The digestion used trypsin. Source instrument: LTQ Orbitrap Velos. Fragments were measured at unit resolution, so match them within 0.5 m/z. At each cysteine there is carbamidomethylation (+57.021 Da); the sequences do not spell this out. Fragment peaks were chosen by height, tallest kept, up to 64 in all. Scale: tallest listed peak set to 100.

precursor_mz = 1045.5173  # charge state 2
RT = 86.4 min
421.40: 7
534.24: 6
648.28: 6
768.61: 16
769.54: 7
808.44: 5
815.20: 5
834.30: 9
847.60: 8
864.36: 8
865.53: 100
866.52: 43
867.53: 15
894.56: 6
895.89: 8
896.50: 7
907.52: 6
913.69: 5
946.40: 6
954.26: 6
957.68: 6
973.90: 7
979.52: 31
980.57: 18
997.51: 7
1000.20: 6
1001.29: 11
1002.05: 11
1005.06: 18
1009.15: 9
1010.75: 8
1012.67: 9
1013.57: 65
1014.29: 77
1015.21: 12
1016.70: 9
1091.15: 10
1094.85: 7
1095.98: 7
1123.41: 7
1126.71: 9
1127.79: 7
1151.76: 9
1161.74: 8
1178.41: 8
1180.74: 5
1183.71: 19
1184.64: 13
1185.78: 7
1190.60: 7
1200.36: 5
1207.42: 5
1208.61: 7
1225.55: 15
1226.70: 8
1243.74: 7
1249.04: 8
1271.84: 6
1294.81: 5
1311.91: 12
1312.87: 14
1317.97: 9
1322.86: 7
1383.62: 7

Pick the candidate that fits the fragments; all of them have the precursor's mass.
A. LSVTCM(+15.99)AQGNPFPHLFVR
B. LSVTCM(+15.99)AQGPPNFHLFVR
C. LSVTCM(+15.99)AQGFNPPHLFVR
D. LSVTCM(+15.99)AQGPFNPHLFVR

Answer: C
Looking at matched b and y ions, we get 10 for A, 7 for B, 12 for C and 10 for D.

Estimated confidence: high, 99%
Matched peaks:
mz,ion
421.40,y3
768.61,y6
769.54,y6 13C
847.60,y7-H2O
865.53,y7
866.52,y7 13C
895.89,y15^2
907.52,b8
946.40,b9-H2O
979.52,y8
980.57,y8 13C
1126.71,y9
1127.79,y9 13C
1183.71,y10
1184.64,y10 13C
1208.61,b11-NH3
1225.55,b11
1226.70,b11 13C
1294.81,y11-NH3
1311.91,y11